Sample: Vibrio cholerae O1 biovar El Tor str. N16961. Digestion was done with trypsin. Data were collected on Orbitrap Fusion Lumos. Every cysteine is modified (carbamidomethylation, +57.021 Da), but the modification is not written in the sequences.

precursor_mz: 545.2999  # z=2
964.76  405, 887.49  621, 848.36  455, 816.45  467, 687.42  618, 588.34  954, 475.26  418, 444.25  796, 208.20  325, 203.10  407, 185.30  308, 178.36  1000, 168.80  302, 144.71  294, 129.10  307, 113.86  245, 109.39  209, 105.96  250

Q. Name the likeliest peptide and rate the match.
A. TTAEVIN[Deamidated]GRK
Estimated confidence: high, 85%
Runners-up: other, very low, 15%

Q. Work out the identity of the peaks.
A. y1-H2O+ at 129.10; b2+ at 203.10; y8++ at 444.25; y4+ at 475.26; y5+ at 588.34; y7+ at 816.45; y8+ at 887.49

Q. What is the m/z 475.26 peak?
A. That peak, m/z 475.26, is y4+: the last 4 residues (NGRK), charge 1+.

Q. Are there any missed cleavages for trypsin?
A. 1; cleavage was missed after R9.